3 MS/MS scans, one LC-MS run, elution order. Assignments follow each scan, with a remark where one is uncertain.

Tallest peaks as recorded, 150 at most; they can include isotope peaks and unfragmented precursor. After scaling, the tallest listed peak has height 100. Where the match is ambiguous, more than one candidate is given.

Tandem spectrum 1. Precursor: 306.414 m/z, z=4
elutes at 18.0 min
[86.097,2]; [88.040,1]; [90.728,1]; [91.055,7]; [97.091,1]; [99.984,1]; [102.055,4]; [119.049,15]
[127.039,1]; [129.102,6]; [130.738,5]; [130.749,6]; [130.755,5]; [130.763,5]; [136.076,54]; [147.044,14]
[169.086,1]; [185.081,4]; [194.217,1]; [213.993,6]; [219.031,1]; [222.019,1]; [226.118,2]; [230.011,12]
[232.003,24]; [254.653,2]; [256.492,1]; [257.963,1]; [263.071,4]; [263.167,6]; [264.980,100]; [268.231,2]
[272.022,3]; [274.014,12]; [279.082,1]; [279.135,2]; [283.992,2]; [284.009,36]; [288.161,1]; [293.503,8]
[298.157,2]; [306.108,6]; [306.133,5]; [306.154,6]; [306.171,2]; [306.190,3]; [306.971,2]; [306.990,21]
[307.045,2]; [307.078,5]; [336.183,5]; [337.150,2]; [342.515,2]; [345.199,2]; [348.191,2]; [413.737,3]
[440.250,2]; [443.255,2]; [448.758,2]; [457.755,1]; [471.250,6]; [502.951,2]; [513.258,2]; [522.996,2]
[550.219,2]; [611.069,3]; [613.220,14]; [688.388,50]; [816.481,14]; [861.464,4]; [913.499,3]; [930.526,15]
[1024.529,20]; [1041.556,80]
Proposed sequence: YENKPRRPY, probability 99%
Modifications: none; Formula: C55H83N17O15; Share of listed intensity explained: 38%; Protein match: Neurotensin/neuromedin N (NTS, P30990); Organism: Homo sapiens
Ion assignments:
102.055 → immonium E
136.076 → immonium Y
279.135 → y2
336.183 → y5-NH3^2+
688.388 → y5
816.481 → y6
913.499 → y7-NH3
930.526 → y7
1024.529 → b8-NH3
1041.556 → b8

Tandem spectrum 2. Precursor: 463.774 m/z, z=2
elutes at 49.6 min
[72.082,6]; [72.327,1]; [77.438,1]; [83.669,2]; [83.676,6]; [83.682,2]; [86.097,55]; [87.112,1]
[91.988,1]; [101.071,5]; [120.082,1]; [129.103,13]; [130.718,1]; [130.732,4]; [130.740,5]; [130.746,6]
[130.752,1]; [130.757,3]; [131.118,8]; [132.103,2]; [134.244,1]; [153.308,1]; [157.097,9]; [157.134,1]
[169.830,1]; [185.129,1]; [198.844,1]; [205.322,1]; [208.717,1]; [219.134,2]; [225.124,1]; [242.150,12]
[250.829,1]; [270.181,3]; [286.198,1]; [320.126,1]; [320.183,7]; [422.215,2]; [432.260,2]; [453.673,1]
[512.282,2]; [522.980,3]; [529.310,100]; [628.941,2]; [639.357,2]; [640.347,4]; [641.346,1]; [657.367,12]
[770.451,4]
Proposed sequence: VGLQPSGRL, probability 75% or GLVQPGRSL, probability 20%
Ion assignments, taking the likeliest candidate:
72.082 → immonium V
86.097 → immonium L/I
101.071 → immonium Q
129.103 → a2
132.103 → y1
157.097 → b2
242.150 → int(LQ)
270.181 → b3
320.183 → y6-H2O^2+
432.260 → y4
512.282 → y5-NH3
529.310 → y5
639.357 → b7
640.347 → y6-NH3
641.346 → y6-NH3 isotope
657.367 → y6
770.451 → y7

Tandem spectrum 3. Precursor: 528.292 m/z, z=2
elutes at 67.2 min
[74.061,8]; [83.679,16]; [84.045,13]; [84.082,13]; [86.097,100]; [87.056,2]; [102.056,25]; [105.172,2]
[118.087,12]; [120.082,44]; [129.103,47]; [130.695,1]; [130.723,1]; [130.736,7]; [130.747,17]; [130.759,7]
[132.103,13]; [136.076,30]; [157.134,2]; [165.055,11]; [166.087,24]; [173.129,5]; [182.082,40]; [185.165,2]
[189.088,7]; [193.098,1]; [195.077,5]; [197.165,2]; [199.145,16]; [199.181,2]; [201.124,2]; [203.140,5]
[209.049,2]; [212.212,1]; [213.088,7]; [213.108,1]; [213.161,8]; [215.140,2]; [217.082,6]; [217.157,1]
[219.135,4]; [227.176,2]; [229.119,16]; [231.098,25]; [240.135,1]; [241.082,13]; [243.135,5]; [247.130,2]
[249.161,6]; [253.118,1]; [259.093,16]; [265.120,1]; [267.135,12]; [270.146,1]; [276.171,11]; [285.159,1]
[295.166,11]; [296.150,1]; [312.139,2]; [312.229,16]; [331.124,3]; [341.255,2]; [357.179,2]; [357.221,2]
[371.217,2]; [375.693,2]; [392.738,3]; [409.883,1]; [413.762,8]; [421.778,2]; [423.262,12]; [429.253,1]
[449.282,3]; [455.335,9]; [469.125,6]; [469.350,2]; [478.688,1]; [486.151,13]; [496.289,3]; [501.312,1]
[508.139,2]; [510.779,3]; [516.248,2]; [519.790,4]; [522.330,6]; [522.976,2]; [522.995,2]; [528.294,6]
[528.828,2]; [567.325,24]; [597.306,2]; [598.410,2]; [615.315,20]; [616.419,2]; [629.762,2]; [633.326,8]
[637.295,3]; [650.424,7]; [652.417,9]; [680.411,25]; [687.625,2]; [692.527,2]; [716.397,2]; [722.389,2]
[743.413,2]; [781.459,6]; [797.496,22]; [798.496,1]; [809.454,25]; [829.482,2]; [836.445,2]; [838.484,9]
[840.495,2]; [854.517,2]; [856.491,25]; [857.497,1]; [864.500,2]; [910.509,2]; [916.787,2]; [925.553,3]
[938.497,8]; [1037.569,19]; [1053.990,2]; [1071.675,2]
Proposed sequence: EEFKVKLY, probability 99%
Modifications: none; Formula: C51H78N10O14; Share of listed intensity explained: 45%; Protein match: 17S U2 SnRNP complex component HTATSF1 (HTATSF1, O43719); Organism: Homo sapiens
Ion assignments:
84.045 → immonium E-H2O
84.082 → immonium K-NH3
86.097 → immonium L/I
102.056 → a1
120.082 → immonium F
136.076 → immonium Y
182.082 → y1
231.098 → a2
241.082 → b2-H2O
259.093 → b2
276.171 → int(FK)
295.166 → y2
341.255 → int(VKL)
423.262 → y3
469.350 → int(KVKL)
516.248 → b4-H2O
522.330 → y4
528.294 → precursor^2+
615.315 → b5-H2O
633.326 → b5
650.424 → y5
743.413 → b6-H2O
797.496 → y6
798.496 → y6 isotope
856.491 → b7-H2O
857.497 → b7-H2O isotope

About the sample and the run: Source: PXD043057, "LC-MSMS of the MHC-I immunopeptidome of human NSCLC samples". The sample originates from Homo sapiens. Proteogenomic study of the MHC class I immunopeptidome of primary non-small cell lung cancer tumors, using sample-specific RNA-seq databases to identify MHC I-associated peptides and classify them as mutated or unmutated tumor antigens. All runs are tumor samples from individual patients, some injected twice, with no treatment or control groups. Frozen tumor tissue homogenized in CHAPS lysis buffer; MHC I complexes immunoprecipitated with W6/32 antibody beads, acid-eluted, peptides desalted on C18 stage tips; label-free nanoLC-MS/MS (C18, positive mode) on Q Exactive HF or Orbitrap Exploris 480. The sample: material: lung tumor tissue; clinical group: non-small cell lung carcinoma; extract: MHC class I immunoprecipitation (W6/32), eluted peptides. Digestion protocol: none (no protease).